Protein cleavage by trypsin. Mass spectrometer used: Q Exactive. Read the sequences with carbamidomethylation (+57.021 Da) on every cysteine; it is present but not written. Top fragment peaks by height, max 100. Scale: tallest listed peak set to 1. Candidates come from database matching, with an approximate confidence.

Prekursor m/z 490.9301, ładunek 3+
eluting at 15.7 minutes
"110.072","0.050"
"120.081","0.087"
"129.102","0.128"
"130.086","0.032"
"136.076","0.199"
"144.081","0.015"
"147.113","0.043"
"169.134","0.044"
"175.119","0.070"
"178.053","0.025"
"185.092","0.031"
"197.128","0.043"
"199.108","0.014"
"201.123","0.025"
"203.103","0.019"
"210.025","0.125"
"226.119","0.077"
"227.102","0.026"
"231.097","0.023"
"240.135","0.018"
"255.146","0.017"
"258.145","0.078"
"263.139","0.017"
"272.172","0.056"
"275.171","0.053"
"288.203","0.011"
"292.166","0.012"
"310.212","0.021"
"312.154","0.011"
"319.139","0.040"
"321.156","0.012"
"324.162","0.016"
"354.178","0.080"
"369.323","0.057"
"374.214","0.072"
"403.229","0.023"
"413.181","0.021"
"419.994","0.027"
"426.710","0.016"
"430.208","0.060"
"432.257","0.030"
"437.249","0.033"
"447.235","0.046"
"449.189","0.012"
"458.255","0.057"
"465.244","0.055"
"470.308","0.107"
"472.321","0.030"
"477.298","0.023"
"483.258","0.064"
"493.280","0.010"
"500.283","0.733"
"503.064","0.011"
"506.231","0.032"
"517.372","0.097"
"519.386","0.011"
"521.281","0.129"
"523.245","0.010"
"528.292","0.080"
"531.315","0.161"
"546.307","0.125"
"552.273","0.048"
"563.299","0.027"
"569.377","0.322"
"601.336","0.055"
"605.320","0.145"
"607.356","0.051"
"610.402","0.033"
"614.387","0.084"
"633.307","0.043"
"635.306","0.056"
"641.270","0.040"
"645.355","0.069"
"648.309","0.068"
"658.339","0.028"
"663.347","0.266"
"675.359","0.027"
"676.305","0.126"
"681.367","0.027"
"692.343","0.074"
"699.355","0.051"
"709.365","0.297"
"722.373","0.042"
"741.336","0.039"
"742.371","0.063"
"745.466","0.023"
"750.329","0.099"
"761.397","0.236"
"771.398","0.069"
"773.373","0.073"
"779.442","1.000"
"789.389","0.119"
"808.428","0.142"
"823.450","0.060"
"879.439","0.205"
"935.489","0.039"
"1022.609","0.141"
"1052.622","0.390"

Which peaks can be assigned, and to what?
147.113: y_1, 275.171: y_2, 403.229: y_3, 500.283: y_4, 663.347: y_5, 319.139: b_3, 447.235: b_4, 546.307: b_5, 709.365: b_6, 808.428: b_7, 129.102: y_1-H2O, 130.086: y_1-NH3, 258.145: y_2-NH3, 483.258: y_4-NH3, 430.208: b_4-NH3, 528.292: b_5-H2O, 692.343: b_6-NH3, 681.367: a_6, 354.178: int. PQQ, 432.257: int. GFKV, 120.081: immonium F, 136.076: immonium Y

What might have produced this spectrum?
NGFKVYVYPQQK, very high